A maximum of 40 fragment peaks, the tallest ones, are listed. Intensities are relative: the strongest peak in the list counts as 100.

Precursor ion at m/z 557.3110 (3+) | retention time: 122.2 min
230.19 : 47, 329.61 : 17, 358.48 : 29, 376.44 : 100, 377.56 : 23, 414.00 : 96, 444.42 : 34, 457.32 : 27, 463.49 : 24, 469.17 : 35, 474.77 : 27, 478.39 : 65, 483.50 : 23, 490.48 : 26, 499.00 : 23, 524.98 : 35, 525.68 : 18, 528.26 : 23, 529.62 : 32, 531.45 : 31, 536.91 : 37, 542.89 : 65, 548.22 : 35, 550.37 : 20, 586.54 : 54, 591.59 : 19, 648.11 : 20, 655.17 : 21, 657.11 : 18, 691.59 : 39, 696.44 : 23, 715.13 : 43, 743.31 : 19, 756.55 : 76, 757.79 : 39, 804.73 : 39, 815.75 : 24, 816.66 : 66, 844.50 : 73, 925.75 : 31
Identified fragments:
y1	376.44
y4	691.59
y5	804.73
y6^2	478.39
y7^2	542.89
y9^2	657.11
b2	457.32
b3	586.54
b6^2	490.48
b8^2	591.59
b9^2 or y9-H2O^2	648.11
y1 iso1	377.56
Call: [+229.1629]-QVEEEIMALK[+229.1629] and a sodium ion in place of a proton (+21.982 Da), position not fixed by the fragments
Confidence: probable, 90%
Protein match: Plectin (Plec, Q9QXS1)
Organism: Mus musculus
Precursor neutral mass: 1668.911 Da

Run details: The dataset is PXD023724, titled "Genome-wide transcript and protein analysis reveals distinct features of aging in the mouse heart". Taxon: Mus musculus. The sample: strain: Diversity Outbred; material: heart; mixed in run: 10 mice of ages 6, 12 and 18 months, both sexes. The proteins underwent trypsin digestion. Precursors were fragmented using CID; instrument: Orbitrap Fusion. Fragment tolerance: 0.5 m/z.